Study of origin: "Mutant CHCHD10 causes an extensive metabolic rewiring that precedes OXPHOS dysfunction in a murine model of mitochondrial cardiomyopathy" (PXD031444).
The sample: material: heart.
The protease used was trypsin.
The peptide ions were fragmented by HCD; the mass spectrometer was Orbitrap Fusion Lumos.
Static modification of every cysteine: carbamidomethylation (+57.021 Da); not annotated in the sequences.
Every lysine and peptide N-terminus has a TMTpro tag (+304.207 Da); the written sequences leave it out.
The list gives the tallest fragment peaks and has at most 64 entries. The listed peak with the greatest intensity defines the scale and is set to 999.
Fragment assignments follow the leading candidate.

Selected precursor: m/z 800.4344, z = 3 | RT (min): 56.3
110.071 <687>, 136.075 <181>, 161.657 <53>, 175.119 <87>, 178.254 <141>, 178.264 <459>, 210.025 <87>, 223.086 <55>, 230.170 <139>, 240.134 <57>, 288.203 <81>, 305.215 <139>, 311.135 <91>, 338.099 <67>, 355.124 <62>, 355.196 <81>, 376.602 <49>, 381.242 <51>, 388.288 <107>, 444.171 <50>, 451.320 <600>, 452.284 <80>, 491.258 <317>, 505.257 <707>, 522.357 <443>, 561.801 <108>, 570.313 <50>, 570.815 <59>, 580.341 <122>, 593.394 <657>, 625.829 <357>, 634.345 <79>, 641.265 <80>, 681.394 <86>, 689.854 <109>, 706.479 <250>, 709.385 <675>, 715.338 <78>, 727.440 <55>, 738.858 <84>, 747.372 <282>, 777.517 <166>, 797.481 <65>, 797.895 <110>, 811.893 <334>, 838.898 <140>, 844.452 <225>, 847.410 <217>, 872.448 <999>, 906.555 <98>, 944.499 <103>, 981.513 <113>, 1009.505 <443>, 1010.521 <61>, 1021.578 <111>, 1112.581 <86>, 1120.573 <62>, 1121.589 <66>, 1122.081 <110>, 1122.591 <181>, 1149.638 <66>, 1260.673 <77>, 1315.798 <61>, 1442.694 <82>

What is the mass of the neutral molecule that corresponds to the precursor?
Multiplying (m/z − 1.00728) by 3 gives a neutral mass of 2398.281 Da.

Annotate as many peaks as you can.
H immonium at 110.071; Y immonium at 136.075; cleaved tag at 305.215; internal-QN(deam)EA at 444.171; y1 at 451.320; b1 at 452.284; b5 2+ at 505.257; y2 at 522.357; b6 2+ at 561.801; b2 at 580.341; y3 at 593.394; b7 2+ at 625.829; a3 at 681.394; b8 2+ at 689.854; y4 at 706.479; b3 at 709.385; b9-NH3 2+ at 738.858; b9 2+ at 747.372; y5 at 777.517; b10 2+ at 811.893; b11-NH3 2+ at 838.898; a4 at 844.452; b11 2+ at 847.410; b4 at 872.448; y6 at 906.555; a5 at 981.513; b5 at 1009.505; y7 at 1021.578; b6 at 1122.591; y8 at 1149.638; y9-NH3 at 1260.673

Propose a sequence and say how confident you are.
FQEYHIQQN(deam)EALAAK - high, 98%

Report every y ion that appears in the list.
y1, y2, y3, y4, y5, y6, y7 and y8.

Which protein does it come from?
Mitochondrial import inner membrane translocase subunit Tim9 (Timm9, Q9WV98), residues 67 to 81.

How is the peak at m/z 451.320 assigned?
The annotation at m/z 451.320 is y1, which stands for the last residue (K), charge 1+.

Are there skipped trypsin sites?
It has none.